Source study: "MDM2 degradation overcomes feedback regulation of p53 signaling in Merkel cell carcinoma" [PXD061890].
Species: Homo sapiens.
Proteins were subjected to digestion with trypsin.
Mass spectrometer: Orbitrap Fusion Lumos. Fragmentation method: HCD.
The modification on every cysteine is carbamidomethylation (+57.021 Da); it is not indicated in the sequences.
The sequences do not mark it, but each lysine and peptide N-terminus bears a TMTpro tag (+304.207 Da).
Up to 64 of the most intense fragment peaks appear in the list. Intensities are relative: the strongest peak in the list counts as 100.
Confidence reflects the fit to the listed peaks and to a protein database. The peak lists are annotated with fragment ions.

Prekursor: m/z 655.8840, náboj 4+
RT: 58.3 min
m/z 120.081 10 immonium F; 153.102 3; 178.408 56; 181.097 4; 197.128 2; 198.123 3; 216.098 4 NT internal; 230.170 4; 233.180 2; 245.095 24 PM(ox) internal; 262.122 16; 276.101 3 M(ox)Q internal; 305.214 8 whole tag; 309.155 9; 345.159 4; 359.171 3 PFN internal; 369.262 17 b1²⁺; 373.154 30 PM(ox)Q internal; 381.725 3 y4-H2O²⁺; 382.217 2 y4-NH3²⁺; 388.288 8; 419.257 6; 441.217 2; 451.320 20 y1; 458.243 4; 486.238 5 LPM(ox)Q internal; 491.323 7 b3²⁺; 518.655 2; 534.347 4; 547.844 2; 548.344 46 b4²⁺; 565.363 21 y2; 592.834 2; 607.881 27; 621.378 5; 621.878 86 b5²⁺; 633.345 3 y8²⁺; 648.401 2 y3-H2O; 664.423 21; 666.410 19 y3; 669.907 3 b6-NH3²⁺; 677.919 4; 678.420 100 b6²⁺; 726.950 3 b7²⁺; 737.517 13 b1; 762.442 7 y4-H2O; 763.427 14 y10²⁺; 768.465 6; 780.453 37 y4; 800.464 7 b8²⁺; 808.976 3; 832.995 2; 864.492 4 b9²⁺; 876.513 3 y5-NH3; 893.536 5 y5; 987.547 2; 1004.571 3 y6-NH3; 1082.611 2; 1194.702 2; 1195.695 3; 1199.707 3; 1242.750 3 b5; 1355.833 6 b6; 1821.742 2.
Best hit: KPFNFLPM(ox)QINTNK
Certainty: almost certain, 99%
Modified residues: oxidation on M8
Precursor error: +1.5 ppm
Bond coverage: 12 of 13
Source protein: Pericentriolar material 1 protein (PCM1, Q15154)
Order taken from the database: P2-F3